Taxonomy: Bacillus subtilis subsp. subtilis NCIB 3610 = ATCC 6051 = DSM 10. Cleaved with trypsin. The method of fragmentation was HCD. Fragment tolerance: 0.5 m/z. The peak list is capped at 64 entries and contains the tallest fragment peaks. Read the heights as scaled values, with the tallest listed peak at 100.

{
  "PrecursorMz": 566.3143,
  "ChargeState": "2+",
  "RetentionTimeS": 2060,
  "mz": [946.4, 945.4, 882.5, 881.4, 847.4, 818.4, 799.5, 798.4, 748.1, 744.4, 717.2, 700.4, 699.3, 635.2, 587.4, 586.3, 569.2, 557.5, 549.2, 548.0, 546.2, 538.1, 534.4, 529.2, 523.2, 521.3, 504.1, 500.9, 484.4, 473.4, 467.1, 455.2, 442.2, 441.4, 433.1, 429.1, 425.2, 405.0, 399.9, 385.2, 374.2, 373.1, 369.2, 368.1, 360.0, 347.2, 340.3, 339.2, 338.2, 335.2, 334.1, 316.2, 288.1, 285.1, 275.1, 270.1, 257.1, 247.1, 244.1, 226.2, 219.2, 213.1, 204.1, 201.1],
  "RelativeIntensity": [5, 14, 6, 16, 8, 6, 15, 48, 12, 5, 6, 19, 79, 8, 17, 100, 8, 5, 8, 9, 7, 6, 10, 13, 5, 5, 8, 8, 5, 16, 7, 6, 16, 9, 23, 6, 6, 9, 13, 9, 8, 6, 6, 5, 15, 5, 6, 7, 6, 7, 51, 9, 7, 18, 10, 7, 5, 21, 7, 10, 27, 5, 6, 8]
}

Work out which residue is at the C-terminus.
It is arginine (R).

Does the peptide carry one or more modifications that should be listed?
Yes. The peptide carries the following: oxidation on M3.

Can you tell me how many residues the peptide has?
11 residues in total.

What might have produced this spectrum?
SVM[Oxidation]VLGSGPIR (99%)

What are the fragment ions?
288.1 y2, 385.2 y3, 442.2 y4, 529.2 y5, 586.3 y6, 699.3 y7, 798.4 y8, 399.9 y8++, 945.4 y9, 473.4 y9++, 334.1 b3, 433.1 b4, 546.2 b5, 270.1 y2-H2O, 368.1 y3-NH3, 425.2 y4-NH3, 569.2 y6-NH3, 316.2 b3-H2O, 405.0 a4, 587.4 y6 isotope, 700.4 y7 isotope, 799.5 y8 isotope, 946.4 y9 isotope